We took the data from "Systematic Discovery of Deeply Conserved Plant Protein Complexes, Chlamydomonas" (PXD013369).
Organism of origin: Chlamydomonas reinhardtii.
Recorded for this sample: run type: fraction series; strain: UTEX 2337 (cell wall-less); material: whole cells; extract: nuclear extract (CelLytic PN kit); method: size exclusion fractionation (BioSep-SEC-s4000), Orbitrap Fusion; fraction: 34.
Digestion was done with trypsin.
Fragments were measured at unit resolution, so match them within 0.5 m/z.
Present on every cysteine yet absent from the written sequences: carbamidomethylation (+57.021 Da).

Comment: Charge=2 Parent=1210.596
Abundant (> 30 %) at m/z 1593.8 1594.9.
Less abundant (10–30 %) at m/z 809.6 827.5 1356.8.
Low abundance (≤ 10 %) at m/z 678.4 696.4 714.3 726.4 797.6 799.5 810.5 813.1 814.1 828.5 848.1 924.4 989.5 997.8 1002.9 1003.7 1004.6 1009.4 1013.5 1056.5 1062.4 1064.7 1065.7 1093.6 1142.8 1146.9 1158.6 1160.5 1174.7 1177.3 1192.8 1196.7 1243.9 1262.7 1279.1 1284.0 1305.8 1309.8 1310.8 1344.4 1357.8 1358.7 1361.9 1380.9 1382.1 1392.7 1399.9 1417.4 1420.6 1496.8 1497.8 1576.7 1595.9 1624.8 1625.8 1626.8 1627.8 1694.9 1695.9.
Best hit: ILAEEGLTPPPEEQQQQQEGAK - 90%
PTMs: none
Monoisotopic mass: 2419.1867 Da
Intensity explained: 55%
Source protein: PUA domain-containing protein (CHLRE_16g649400v5, A0A2K3CSS2)
Protein positions: 418-439
Taxon: Chlamydomonas reinhardtii
Residues whose order the peaks leave open: I1-E4, E5-L7, P11-K22
Labelled peaks: 726.4 b7, 797.6 y14 2+, 809.6 b8-H2O, 827.5 b8, 828.5 b8 M+1, 848.1 y15 2+, 997.8 y18 2+, 1003.7 b10-H2O, 1004.6 b10-H2O M+1, 1399.9 y12, 1496.8 y13, 1497.8 y13 M+1, 1593.8 y14, 1594.9 y14 M+1, 1694.9 y15, 1695.9 y15 M+1